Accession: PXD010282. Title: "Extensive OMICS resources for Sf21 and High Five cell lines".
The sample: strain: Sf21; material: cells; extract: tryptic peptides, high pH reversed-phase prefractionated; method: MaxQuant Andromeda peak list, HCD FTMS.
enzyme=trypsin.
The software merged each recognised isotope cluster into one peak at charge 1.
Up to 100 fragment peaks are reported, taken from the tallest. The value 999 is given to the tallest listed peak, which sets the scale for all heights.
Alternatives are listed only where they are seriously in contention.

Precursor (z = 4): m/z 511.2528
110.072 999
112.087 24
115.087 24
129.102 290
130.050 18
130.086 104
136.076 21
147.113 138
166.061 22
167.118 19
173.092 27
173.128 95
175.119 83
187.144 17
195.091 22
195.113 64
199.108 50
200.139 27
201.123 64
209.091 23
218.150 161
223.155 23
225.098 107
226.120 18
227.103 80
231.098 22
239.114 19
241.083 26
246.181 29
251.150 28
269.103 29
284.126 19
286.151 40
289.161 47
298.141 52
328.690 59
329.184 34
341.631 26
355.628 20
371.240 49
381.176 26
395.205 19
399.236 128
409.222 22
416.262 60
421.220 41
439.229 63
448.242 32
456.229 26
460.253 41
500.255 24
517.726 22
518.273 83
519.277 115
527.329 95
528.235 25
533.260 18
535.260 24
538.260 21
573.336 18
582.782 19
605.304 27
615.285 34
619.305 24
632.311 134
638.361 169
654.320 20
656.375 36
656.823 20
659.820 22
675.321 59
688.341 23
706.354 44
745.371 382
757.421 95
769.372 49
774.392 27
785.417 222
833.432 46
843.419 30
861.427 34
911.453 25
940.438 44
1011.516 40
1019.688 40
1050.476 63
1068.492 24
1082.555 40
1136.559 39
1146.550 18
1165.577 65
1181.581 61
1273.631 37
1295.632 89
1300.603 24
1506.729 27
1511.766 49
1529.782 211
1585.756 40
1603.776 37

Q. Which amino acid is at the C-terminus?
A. R, that is, arginine.

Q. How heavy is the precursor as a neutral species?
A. The expression (m/z − 1.00728) × 4 evaluates to 2040.982 Da.

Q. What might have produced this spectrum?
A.
1. HSLTPSTHLQGNHNTQNR - near certain, 99%

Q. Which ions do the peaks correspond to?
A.
H immonium 110.072
R-NH3 immonium 112.087
y1 175.119
b2 225.098
y2 289.161
b4-H2O 421.220
b4 439.229
y4-H2O 500.255
y4 518.273
y14^3 535.260
y10-NH3^2 582.782
b6-H2O 605.304
y5-NH3 615.285
y5 632.311
y11^2 659.820
b7-H2O 706.354
y6 769.372
a8 833.432
b8-H2O 843.419
b8 861.427
y8 940.438
y9-H2O 1050.476
y9 1068.492
y10 1181.581
b12 1273.631
y11-H2O 1300.603
y13 1506.729
y14-H2O 1585.756
y14 1603.776

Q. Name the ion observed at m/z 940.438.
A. Ion y8 is the peak at m/z 940.438: the last 8 residues (GNHNTQNR), charge 1+.